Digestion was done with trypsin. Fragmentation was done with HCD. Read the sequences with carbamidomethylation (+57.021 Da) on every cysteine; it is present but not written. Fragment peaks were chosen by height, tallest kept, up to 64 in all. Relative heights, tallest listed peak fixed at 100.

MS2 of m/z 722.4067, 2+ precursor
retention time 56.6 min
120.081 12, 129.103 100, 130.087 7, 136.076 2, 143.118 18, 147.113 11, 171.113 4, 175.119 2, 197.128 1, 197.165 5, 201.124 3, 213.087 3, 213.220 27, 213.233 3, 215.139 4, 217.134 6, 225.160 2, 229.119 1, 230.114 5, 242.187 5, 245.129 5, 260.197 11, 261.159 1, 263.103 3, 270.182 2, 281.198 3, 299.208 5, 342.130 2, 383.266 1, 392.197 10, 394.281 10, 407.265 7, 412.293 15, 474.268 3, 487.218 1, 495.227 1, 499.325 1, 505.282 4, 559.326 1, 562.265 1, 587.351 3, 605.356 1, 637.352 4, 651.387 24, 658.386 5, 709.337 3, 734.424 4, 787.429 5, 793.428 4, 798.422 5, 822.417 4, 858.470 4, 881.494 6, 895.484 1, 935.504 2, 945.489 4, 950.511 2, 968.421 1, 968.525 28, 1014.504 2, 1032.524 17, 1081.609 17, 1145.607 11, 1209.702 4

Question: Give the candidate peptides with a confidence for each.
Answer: GIKLSFM[Oxidation]PFFLK (prob. 99%)

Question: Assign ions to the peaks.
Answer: 129.10 is y1-H2O | 968.53 is y8-CH4SO | 651.39 is y5 | 143.12 is a2 | 1081.61 is y9-CH4SO | 1032.52 is y8 | 412.29 is b4 | 120.08 is F immonium | 1145.61 is y9 | 147.11 is y1 | 260.20 is y2 | 392.20 is int(PFF) | 394.28 is b4-H2O | 407.27 is y3 | 130.09 is y1-NH3 | 881.49 is y7-CH4SO | 299.21 is b3 | 242.19 is y2-H2O | 798.42 is y6 | 505.28 is int(PFFL) | 734.42 is y6-CH4SO | 793.43 is b7 | 637.35 is y10(2+) | 945.49 is y7 | 1209.70 is y10-CH4SO | 171.11 is b2 | 281.20 is b3-H2O | 1014.50 is y8-H2O | 499.33 is b5 | 605.36 is y10-CH4SO(2+) | 495.23 is int(LSFM[Oxidation])

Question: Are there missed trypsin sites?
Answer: Cleavage was missed after K3, for a total of 1.